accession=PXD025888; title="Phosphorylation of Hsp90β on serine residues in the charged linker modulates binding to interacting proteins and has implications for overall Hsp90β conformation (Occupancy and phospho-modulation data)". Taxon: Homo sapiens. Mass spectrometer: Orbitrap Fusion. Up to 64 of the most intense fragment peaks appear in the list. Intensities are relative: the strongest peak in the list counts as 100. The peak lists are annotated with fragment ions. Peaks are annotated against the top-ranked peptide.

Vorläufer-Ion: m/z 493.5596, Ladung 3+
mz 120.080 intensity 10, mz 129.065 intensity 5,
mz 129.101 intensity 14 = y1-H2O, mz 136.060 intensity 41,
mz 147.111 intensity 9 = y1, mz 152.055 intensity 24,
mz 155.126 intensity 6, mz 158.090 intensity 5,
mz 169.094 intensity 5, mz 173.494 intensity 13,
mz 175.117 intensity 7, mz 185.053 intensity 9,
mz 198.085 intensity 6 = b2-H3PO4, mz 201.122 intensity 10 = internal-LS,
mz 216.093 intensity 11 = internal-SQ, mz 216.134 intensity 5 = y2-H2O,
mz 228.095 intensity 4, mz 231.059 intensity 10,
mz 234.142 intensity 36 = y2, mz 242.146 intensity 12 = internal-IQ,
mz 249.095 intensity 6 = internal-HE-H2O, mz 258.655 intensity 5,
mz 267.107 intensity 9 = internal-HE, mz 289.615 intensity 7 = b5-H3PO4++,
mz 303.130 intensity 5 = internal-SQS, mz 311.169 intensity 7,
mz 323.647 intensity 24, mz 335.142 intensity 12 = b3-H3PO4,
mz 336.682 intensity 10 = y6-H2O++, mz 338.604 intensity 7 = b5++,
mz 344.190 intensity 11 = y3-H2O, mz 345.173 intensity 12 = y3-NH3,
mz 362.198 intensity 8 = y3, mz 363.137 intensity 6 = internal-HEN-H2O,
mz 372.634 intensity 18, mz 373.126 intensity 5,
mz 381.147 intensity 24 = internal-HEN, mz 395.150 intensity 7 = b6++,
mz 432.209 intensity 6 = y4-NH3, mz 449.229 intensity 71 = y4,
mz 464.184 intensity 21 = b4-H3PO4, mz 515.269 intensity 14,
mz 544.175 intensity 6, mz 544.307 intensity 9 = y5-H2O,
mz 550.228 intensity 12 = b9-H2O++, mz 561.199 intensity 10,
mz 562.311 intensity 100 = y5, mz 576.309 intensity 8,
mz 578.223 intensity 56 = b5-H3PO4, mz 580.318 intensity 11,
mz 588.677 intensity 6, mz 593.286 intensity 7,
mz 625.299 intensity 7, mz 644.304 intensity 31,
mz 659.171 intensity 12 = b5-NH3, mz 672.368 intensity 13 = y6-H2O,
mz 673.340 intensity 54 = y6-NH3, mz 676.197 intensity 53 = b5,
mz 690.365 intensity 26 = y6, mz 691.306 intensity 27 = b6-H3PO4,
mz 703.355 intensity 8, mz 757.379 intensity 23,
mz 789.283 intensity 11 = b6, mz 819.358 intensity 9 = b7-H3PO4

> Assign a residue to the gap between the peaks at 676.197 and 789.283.
The observed gap, 113.086, agrees with the residue mass of leucine or isoleucine (L/I), 113.084.

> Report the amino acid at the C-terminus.
K (lysine).

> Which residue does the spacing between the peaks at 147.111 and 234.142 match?
Gap of 87.031 observed, consistent with residue mass 87.032 for serine (S).

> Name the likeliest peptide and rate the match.
* NT(ph)HENIQLSQSK (0.99)

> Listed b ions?
b5 and b6.

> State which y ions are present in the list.
y1, y2, y3, y4, y5 and y6.

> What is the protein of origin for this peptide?
Membrane-bound glycerophospholipid O-acyltransferase 2 (MBOAT2, Q6ZWT7), residues 473 to 484.